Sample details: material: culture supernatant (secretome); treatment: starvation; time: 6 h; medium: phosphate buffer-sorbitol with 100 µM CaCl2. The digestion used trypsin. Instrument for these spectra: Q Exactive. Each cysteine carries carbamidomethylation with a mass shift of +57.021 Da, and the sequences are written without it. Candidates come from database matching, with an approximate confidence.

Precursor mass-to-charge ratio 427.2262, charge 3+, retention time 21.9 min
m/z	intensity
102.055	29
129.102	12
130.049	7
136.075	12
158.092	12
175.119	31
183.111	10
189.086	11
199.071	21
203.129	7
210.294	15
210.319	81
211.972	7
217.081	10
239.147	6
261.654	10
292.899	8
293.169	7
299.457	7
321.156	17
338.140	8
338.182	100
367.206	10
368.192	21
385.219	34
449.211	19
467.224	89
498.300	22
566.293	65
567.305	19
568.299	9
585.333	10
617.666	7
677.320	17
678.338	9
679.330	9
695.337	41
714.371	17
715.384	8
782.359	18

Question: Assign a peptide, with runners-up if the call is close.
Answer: KQQLSEVEYR 99%

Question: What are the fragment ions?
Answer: 102.06 [imm(E)], 136.08 [imm(Y)], 158.09 [y1-NH3], 175.12 [y1], 189.09 [internal-SE-CO], 199.07 [internal-SE-H2O], 217.08 [internal-SE], 239.15 [b2-H2O], 293.17 [b5++], 321.16 [y2-NH3], 338.18 [y2], 367.21 [b3-H2O], 368.19 [b3-NH3], 385.22 [b3], 449.21 [y3-H2O], 467.22 [y3], 498.30 [b4], 566.29 [y4], 568.30 [b5-NH3], 585.33 [b5], 677.32 [y5-H2O], 695.34 [y5], 714.37 [b6], 782.36 [y6]

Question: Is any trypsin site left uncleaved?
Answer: 1, on the C-terminal side of K1.

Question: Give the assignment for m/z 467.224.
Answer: You are looking at y3 at m/z 467.224, which corresponds to the last 3 residues (EYR), charge 1+.